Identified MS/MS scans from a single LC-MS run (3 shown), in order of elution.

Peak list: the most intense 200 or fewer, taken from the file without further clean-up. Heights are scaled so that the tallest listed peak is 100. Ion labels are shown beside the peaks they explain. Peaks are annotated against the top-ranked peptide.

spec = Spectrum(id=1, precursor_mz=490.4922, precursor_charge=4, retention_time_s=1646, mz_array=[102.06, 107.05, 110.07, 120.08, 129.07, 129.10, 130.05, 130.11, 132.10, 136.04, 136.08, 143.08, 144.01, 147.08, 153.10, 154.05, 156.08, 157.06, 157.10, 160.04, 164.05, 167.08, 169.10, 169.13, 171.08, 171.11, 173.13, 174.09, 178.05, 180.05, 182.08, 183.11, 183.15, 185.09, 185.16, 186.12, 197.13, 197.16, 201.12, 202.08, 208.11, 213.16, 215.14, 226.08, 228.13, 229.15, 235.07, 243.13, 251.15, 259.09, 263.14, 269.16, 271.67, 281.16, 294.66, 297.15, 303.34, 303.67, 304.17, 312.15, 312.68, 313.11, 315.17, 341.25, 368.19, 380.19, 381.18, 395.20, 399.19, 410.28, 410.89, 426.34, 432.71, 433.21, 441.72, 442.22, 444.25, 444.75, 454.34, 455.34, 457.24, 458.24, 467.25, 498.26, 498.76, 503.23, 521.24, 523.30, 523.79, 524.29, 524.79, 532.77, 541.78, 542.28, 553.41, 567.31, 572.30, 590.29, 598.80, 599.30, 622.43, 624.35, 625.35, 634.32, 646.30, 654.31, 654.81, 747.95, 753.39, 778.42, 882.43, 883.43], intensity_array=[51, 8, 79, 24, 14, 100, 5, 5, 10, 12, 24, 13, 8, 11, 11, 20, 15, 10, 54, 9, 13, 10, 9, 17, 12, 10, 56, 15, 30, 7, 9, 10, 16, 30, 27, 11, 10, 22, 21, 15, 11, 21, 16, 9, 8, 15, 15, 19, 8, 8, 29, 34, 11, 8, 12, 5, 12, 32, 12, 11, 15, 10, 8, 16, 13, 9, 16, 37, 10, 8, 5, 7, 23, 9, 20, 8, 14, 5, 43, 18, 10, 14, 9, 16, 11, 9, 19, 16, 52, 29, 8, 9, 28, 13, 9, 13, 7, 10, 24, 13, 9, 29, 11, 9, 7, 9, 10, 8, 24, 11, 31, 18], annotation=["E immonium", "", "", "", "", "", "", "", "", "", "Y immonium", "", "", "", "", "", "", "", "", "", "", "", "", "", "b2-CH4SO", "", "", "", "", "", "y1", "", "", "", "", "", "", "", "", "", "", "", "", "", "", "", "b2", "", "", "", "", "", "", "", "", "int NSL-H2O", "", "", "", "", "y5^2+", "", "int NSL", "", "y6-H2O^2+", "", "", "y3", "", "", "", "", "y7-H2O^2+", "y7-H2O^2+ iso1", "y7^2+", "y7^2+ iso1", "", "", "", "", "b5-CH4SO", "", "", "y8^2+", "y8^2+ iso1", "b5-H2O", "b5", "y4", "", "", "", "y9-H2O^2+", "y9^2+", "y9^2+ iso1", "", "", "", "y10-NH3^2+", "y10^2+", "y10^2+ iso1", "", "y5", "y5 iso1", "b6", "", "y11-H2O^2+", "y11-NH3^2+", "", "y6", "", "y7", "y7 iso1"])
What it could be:
* SM[Oxidation]KASLENSLEETKGRY (0.99)
Intensity explained: 29%

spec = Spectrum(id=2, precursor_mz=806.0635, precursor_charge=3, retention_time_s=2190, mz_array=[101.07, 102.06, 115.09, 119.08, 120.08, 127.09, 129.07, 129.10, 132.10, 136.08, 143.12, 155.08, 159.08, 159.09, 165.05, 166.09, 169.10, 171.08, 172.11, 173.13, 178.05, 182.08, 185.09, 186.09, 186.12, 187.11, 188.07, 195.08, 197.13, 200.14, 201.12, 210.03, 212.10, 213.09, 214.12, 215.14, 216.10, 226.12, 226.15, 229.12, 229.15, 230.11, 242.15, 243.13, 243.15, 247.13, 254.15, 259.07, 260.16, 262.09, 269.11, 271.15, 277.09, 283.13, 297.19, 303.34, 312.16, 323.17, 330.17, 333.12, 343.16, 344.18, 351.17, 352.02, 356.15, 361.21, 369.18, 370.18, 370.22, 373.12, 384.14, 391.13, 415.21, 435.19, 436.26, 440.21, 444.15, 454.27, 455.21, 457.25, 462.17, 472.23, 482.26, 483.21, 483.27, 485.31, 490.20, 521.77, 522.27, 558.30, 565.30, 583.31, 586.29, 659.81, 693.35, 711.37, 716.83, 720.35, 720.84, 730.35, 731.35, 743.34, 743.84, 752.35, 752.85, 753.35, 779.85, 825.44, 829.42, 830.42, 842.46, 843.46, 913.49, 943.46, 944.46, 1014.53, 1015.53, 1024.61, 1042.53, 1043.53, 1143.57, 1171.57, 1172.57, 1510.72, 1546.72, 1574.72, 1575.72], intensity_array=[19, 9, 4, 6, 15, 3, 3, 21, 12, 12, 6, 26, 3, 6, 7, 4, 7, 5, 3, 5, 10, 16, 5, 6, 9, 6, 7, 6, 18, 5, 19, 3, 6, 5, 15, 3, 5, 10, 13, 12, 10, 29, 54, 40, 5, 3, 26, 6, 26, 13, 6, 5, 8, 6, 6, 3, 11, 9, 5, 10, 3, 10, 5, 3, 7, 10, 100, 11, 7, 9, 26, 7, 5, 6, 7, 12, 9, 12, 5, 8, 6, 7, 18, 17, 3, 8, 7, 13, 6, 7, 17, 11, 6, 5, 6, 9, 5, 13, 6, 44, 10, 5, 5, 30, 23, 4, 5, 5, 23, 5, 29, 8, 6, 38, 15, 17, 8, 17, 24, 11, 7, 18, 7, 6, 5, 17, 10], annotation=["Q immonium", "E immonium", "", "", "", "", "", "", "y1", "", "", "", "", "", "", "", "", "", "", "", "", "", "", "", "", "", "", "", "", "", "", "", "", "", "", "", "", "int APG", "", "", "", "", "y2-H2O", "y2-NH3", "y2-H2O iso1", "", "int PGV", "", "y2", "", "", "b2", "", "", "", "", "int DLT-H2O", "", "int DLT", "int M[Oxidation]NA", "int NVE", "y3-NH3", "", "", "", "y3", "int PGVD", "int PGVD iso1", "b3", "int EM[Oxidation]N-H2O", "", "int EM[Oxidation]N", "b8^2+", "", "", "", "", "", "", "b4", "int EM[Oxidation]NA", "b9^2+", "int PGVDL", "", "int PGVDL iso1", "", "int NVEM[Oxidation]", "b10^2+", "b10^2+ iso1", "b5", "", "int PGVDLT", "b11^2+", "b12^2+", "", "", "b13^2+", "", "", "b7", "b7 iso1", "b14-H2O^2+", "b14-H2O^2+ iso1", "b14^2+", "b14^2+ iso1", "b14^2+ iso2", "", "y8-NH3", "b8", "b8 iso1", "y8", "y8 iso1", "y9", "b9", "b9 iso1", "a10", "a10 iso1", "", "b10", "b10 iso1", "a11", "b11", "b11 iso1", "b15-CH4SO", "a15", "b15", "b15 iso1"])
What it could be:
* RNVSTGDVNVEM[Oxidation]NAAPGVDLTQL (0.99)
Intensity explained: 60%; Protein's organism: Homo sapiens

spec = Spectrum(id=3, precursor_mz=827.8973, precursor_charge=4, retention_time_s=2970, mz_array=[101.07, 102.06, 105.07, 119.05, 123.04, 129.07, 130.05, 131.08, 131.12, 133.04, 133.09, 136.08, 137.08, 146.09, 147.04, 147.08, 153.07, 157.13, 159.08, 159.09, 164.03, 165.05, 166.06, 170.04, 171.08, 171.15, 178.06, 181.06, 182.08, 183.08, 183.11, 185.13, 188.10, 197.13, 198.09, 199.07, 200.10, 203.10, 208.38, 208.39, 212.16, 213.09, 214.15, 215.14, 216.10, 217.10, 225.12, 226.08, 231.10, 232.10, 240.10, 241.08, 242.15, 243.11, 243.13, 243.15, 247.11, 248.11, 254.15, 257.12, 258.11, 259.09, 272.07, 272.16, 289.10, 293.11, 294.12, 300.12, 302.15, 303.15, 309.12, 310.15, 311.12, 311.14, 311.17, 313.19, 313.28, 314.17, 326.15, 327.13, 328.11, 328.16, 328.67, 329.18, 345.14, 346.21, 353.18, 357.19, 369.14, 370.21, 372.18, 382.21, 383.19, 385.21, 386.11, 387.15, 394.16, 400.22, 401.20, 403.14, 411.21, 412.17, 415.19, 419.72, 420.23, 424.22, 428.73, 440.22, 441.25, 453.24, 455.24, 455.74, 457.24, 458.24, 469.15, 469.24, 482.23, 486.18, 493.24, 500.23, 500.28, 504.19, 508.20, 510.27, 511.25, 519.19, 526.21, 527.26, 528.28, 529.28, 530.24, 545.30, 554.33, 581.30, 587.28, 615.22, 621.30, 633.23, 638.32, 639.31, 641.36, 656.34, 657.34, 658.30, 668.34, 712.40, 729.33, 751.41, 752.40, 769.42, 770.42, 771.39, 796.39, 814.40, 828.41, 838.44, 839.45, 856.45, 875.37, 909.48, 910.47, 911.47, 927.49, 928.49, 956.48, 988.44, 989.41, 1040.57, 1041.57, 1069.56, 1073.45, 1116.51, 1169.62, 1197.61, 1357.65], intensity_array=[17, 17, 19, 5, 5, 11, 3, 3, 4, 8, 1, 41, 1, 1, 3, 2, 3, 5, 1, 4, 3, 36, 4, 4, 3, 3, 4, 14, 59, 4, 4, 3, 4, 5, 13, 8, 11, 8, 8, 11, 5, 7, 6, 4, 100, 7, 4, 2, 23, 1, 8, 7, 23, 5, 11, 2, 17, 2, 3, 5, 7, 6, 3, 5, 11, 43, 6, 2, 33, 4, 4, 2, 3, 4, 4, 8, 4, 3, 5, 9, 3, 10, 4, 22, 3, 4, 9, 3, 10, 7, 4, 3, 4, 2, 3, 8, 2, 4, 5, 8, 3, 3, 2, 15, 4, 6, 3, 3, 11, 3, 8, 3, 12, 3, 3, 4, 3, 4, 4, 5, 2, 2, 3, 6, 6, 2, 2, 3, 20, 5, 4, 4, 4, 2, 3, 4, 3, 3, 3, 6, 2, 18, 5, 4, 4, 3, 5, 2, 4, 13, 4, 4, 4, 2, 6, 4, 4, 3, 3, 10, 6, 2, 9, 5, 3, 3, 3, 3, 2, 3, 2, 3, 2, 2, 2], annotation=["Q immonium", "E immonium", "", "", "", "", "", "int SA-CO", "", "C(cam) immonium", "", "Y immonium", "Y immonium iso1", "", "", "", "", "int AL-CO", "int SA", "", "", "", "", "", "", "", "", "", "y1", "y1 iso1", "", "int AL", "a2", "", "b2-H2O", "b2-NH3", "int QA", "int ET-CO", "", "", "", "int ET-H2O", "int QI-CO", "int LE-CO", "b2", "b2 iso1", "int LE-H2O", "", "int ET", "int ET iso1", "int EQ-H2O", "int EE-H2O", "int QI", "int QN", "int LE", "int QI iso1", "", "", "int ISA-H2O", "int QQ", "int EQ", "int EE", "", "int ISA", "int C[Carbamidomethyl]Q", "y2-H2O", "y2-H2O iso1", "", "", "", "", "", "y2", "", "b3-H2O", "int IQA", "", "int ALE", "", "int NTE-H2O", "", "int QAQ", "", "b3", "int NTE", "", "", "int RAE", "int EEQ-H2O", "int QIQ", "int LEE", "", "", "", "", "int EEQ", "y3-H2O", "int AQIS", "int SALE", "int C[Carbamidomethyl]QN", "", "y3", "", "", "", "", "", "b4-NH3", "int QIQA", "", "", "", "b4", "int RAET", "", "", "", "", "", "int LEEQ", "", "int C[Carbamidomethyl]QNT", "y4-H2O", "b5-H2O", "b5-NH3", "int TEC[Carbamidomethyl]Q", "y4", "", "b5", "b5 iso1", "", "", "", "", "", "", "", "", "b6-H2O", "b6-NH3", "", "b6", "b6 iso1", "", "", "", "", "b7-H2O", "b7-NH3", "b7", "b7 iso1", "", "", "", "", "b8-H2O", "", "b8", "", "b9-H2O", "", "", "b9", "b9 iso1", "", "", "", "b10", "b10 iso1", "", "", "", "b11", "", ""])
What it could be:
* SQIQAQISALEEQLQQIRAETEC[Carbamidomethyl]QNTEY (0.90)
Intensity explained: 64%; Protein's organism: Homo sapiens

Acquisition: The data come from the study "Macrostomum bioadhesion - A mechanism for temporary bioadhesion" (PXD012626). Biological source: Macrostomum lignano. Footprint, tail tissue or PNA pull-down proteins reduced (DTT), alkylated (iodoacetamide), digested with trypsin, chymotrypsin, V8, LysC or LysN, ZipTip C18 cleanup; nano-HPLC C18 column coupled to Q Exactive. The sample: strain: DV1; material: adhesive footprints. Digestion protease: chymotrypsin. Spectra from Q Exactive, fragmentation method HCD.